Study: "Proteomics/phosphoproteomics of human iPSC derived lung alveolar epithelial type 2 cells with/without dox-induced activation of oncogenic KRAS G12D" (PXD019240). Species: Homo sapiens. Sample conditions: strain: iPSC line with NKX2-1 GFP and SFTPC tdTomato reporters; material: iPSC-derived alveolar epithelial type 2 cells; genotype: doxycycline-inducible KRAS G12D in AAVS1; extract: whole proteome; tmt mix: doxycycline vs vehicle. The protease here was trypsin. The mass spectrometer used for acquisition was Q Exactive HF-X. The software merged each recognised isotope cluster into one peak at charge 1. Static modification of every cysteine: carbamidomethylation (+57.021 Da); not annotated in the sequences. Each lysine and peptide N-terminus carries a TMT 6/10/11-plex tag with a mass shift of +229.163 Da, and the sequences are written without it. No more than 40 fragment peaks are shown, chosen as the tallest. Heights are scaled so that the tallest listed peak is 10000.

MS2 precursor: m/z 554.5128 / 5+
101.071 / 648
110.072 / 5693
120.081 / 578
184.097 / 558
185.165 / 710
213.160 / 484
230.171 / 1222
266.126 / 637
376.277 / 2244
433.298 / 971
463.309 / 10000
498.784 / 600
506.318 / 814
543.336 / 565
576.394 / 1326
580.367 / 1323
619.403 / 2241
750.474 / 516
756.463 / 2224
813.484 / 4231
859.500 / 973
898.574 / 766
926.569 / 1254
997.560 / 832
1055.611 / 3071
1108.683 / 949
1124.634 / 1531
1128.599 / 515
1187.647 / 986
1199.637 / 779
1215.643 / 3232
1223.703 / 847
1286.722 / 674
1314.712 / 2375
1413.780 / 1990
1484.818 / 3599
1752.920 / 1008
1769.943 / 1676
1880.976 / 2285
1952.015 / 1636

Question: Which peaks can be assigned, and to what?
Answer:
- y1, 376.277
- y2, 463.309
- y3, 576.394
- b2, 506.318
- b3, 619.403
- b4, 756.463
- b5, 813.484
- b6, 926.569
- b7, 1055.611
- b8, 1215.643
- b9, 1314.712
- b10, 1413.780
- b11, 1484.818
- b13, 1752.920
- b14, 1880.976
- b15, 1952.015
- a6, 898.574
- a8, 1187.647
- a9, 1286.722
- int(HQ), 266.126
- immonium Q, 101.071
- immonium H, 110.072
- whole tag, 230.171

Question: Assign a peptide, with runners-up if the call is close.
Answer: YLLHGLECVVAMHQAQLISK - 99%

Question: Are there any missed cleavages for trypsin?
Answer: None.

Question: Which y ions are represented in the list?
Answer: y1, y2 and y3.

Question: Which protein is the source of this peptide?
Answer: Eukaryotic translation initiation factor 5 (EIF5, P55010), residues 313 to 332.